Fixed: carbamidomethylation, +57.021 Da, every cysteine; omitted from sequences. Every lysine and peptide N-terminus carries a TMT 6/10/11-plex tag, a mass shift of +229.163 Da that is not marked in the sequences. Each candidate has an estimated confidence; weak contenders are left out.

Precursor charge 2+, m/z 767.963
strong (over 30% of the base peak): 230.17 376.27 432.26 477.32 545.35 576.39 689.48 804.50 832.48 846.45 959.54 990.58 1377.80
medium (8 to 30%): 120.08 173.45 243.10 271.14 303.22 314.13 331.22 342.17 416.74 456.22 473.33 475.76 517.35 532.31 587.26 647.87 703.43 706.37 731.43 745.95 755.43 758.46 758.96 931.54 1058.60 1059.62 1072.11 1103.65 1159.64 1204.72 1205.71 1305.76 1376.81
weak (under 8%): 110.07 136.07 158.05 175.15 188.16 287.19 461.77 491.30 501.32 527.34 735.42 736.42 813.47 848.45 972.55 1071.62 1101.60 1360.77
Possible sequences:
#1 TTLWDIVTK [99%]
Modifications: only the fixed ones | Molecular formula: C66[13C]8H121N13[15N]2O19 | Theoretical neutral mass: 1533.9172 Da | Residues whose order the peaks leave open: none
Identified fragments: 846.45 is b5 | 230.17 is cleaved tag | 376.27 is y1 | 689.48 is y4 | 477.32 is y2 | 545.35 is b3 | 990.58 is y6 | 432.26 is b2 | 804.50 is y5 | 959.54 is b6 | 576.39 is y3 | 331.22 is b1 | 1058.60 is b7 | 758.96 is p-H2O++ | 731.43 is b4 | 1204.72 is y8 | 517.35 is a3 | 1103.65 is y7 | 303.22 is a1 | 703.43 is a4 | 931.54 is a6 | 527.34 is b3-H2O

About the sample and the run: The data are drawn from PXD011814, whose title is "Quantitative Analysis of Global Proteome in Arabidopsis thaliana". organism=Arabidopsis thaliana. Experimental condition: material: seedling. Enzyme used for proteolysis: trypsin. Peptides were fragmented with HCD and the spectra were recorded on Q Exactive.